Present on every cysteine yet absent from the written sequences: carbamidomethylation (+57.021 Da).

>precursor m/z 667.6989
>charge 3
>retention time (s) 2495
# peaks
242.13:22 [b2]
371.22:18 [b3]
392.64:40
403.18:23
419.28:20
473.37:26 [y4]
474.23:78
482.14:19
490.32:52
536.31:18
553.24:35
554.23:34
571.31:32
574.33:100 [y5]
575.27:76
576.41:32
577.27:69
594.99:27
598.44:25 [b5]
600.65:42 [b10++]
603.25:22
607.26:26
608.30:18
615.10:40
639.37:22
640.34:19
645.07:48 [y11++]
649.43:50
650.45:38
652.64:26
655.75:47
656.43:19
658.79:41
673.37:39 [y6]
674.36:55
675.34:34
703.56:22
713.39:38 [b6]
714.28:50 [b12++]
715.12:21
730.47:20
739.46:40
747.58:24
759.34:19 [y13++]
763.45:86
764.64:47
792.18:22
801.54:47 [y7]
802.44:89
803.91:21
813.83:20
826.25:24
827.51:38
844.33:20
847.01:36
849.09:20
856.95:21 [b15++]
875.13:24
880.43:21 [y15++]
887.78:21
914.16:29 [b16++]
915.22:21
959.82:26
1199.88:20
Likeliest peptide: IKENLDKN(+0.98)LMQVTALNR - 0.45; else IKENLDKNLMQVTALN(+0.98)R - 0.25; else IKENLDKNLMQ(+0.98)VTALNR - 0.20
These differ only in where the modification sits.
Source protein: Fumarate hydratase class II (fumC, U1FE75)
Protein positions: 400-416
Organism: Cutibacterium granulosum
Measured neutral mass: 2000.075 Da

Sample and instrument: Biological source: Cutibacterium granulosum DSM 20700. The protease used was trypsin. MS/MS on Orbitrap Fusion Lumos, fragmentation by CID. Fragment tolerance: 0.5 m/z.